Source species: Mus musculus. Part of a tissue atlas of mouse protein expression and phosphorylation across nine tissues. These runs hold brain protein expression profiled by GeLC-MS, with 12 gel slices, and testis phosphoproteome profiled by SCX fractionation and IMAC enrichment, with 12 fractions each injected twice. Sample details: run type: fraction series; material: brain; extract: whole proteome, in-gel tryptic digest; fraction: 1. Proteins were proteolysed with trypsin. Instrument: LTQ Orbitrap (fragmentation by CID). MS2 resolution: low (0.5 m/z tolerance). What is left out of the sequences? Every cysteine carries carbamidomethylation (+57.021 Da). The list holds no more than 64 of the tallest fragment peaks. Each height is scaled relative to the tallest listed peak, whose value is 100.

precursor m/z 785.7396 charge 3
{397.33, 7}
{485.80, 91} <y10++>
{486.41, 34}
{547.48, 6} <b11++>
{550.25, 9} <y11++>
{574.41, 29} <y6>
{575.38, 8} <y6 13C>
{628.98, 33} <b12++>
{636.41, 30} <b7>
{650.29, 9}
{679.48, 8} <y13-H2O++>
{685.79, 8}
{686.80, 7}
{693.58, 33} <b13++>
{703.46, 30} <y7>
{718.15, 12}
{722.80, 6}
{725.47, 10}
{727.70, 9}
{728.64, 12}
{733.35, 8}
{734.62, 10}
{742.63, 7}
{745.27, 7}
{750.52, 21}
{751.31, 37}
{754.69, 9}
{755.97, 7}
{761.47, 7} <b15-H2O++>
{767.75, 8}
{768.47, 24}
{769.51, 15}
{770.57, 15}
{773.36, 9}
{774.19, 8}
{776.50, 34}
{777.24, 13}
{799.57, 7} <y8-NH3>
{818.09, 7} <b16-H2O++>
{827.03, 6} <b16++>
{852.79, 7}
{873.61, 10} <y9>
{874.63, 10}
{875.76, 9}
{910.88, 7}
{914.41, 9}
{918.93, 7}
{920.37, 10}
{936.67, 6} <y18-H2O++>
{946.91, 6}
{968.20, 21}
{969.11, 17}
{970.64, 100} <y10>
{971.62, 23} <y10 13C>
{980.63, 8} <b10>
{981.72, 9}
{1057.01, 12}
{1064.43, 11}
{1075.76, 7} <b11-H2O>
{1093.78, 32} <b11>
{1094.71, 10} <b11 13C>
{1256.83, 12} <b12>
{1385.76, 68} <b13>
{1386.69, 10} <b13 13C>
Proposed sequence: IPPSAAVSQELYEPGLEPSATAK
Certainty: 0.90
Modified residues: none
Monoisotopic mass: 2354.2006 Da
Mass error: -1.5 ppm
Share of listed intensity explained: 55%
Cleavages seen: 8 of 22
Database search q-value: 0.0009
Species: Mus musculus